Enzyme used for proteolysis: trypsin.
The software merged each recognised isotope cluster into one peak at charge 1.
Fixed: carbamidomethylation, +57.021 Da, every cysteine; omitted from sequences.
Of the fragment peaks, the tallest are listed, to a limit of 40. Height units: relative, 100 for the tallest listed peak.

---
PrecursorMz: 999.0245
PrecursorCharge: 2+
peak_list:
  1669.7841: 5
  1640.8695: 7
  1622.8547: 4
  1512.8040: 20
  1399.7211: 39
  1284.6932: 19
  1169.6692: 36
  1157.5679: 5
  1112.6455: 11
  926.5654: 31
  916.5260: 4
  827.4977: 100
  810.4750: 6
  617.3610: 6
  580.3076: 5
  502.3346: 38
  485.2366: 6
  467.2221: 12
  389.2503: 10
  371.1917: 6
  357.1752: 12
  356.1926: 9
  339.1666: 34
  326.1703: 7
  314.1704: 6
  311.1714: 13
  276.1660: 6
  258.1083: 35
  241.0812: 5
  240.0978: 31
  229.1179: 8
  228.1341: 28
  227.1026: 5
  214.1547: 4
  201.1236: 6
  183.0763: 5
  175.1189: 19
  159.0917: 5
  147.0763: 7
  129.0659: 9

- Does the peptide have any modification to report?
  No, none.

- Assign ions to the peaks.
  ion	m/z
y1 +R	175.1189
y2 +T	276.1660
y3 +L	389.2503
y4 +I	502.3346
y5 +D	617.3610
y7 +PL	827.4977
y8 +V	926.5654
y9 +W	1112.6455
y10 +G	1169.6692
y11 +D	1284.6932
y12 +D	1399.7211
y13 +I	1512.8040
y14 +Q	1640.8695
b2 +EQ	258.1083
b3 +V	357.1752
b4 +Q	485.2366
y7-NH3	810.4750
y14-H2O	1622.8547
b2-H2O	240.0978
b2-NH3	241.0812
b3-H2O	339.1666
b4-H2O	467.2221
b5-H2O	580.3076
internal ID-CO	201.1236
internal QV	228.1341
internal ID	229.1179
internal PLD	326.1703
internal QVQ	356.1926
immonium W	159.0917

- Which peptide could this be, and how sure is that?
  EQVQIDDGWVPLDILTR (99%)

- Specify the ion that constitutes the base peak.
  m/z: 827.4977 | Ion: y7 | Description: the last 7 residues (PLDILTR), charge 1+